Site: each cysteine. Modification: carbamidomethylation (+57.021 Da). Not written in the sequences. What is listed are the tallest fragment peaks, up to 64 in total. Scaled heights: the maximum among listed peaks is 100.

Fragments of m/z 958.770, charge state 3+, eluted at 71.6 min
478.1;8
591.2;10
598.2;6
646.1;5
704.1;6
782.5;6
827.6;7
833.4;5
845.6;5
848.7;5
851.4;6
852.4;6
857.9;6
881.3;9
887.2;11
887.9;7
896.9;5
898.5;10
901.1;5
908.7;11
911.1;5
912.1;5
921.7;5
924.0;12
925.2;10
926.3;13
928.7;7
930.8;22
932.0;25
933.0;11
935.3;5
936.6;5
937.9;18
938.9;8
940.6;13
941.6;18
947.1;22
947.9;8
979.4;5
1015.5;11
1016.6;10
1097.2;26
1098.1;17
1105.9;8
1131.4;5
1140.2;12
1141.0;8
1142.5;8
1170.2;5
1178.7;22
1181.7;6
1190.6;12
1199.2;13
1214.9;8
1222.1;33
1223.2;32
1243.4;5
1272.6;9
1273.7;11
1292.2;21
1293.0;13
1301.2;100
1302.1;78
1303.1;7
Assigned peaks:
y4: 478.1
y5 +L: 591.2
y8 +QM[Oxidation]I: 979.4
y15++: 887.2
y16++ +S: 930.8
y19++ +YVA: 1097.2
y20++ +Y: 1178.7
y21++ +S: 1222.1
y22++ +T: 1272.6
y23++ +G: 1301.2
b20++: 1142.5
b21++ +L: 1199.2
y7-H2O: 833.4
y23-H2O++: 1292.2
b8-H2O: 926.3
b9 or y18++: 1015.5
Ranking:
1) CLGTSYYVASAHNQEDVQM[Oxidation]ILSSER, probability 0.99
Modified residues: oxidation on M19; Theoretical neutral mass: 2873.2960 Da; Share of listed intensity explained: 38%; Backbone bonds with an ion: 10 of 24; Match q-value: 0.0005; Measured neutral mass: 2873.288 Da; Order taken from the database: C1-L2, Y7-A9, A11-V17, Q18-I20, S22-R25

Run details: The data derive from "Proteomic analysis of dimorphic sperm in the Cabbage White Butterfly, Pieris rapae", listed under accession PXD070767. Organism(s): Pieris rapae rapae. The sample: health: wild-caught adult male. Digestion was done with trypsin. Setup: Orbitrap Fusion Lumos, CID. Fragment masses are of low resolution, good to about 0.5 m/z.